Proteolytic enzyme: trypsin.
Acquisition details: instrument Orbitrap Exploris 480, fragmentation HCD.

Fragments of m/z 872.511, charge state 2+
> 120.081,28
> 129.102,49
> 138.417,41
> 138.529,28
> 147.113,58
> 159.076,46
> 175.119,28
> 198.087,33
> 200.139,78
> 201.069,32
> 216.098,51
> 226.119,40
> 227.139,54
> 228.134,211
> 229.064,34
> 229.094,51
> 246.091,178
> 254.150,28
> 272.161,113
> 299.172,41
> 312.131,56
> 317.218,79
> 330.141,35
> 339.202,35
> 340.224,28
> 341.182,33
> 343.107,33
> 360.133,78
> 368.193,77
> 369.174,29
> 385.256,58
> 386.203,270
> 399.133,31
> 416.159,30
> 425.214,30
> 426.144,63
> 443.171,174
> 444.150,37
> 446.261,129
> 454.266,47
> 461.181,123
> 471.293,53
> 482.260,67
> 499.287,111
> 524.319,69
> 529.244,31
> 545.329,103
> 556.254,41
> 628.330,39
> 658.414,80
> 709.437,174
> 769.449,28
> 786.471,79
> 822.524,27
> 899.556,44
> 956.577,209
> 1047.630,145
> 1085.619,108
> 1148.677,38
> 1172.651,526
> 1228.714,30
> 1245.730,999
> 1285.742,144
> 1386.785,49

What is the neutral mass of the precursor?
The value is 1743.007 Da, the product of (m/z − 1.00728) and 2.

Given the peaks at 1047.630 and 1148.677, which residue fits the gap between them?
It works out to 101.047, which fits threonine (T) (residue mass 101.048).

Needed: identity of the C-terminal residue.
R, that is, arginine.

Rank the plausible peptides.
SAINIPTPQLPGGIPIR
Match confidence: high

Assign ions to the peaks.
159.076 -> b2, 175.119 -> y1, 200.139 -> IN-CO internal, 226.119 -> PQ internal, 228.134 -> IN internal, 254.150 -> b3-H2O, 272.161 -> b3, 299.172 -> AIN internal, 339.202 -> PQL internal, 368.193 -> b4-H2O, 369.174 -> b4-NH3, 385.256 -> y3, 386.203 -> b4, 471.293 -> a5, 482.260 -> b5-NH3, 499.287 -> b5, 524.319 -> y10 2+, 709.437 -> y7, 822.524 -> y8, 1047.630 -> y10, 1148.677 -> y11, 1228.714 -> y12-NH3, 1245.730 -> y12